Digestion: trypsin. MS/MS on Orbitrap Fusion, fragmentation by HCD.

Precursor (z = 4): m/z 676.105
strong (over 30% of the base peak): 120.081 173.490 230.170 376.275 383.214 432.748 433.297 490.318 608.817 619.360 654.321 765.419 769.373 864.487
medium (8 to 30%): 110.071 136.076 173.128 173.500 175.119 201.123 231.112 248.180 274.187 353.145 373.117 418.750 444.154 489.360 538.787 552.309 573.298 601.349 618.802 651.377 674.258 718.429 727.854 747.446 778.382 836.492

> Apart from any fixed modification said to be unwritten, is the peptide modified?
Yes. What should be reported: a TMT 6/10/11-plex tag on the N-terminus, carbamidomethylation on C9 and a TMT 6/10/11-plex tag on K21.

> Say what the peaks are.
490.318 [y3] | 619.360 [y4] | 864.487 [b6] | 376.275 [y1] | 654.321 [b10^2] | 230.170 [cleaved tag] | 769.373 [b12-H2O^2] | 383.214 [b5^2] | 432.748 [b6^2] | 433.297 [y2] | 120.081 [immonium F] | 765.419 [b5] | 618.802 [b9^2] | 718.429 [y5] | 373.117 [internal-PDC[Carbamidomethyl]] | 552.309 [b3] | 444.154 [internal-PDC[Carbamidomethyl]A] | 651.377 [b4] | 727.854 [b11^2] | 201.123 [internal-TV] | 173.128 [internal-TV-CO] | 538.787 [b8^2] | 836.492 [a6] | 601.349 [y4-H2O] | 778.382 [b12^2] | 110.071 [immonium H]

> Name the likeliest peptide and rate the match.
[TMT6plex]-ANHVNVPDC[Carbamidomethyl]AFTVTDLVEGGK[TMT6plex], probability 0.99

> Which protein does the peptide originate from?
Titin (A0A480SN35), residues 15098 to 15118; number of other genes with the same peptide: 19.

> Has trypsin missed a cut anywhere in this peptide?
There are none.

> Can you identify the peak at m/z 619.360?
The ion at m/z 619.360 is y4, corresponding to the last 4 residues (EGGK), charge 1+.